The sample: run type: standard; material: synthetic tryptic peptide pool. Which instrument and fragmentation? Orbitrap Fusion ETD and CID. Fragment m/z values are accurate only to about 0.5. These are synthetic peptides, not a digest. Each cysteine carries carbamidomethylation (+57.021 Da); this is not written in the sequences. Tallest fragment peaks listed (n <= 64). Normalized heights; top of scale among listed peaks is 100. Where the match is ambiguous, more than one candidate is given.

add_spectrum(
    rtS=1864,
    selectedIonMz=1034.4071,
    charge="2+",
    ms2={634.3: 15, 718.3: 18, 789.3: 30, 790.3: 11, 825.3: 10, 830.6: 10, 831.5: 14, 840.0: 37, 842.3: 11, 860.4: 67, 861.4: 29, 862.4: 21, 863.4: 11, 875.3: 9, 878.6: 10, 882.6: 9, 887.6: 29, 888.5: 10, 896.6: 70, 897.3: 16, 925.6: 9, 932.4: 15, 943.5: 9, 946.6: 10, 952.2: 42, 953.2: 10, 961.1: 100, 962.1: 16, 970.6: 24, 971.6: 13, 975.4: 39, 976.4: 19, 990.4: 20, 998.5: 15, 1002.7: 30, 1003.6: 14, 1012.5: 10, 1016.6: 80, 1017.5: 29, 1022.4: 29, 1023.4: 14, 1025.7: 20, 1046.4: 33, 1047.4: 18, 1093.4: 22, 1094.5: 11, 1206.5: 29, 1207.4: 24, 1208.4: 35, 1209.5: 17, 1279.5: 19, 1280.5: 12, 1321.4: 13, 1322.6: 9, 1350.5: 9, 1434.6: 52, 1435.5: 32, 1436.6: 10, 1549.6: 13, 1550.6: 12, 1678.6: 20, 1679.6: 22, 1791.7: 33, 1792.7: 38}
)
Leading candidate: HSYSQDAADACDIDEIEE
Conf.: 99%
Could also be: none close
Mods: only the fixed ones | Chemical formula: C83H122N22O38S | Mass error: -0.7 ppm | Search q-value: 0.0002 | Observed mass: 2066.800 Da | Order not fixed by the main ion series: H1-D6
Peak assignments:
634.3 y5
718.3 b6
789.3 b7
790.3 b7 13C
840.0 b15++
842.3 b8-H2O
860.4 b8
861.4 b8 13C
862.4 y7
863.4 y7 13C
896.6 b16++
961.1 b17++
975.4 b9
976.4 b9 13C
1022.4 y8
1023.4 y8 13C
1025.7 parent-H2O++
1046.4 b10
1047.4 b10 13C
1093.4 y9
1094.5 y9 13C
1206.5 b11
1207.4 b11 13C
1208.4 y10
1209.5 y10 13C
1279.5 y11
1280.5 y11 13C
1321.4 b12
1322.6 b12 13C
1350.5 y12
1434.6 b13
1435.5 b13 13C
1549.6 b14
1550.6 b14 13C
1678.6 b15
1679.6 b15 13C
1791.7 b16
1792.7 b16 13C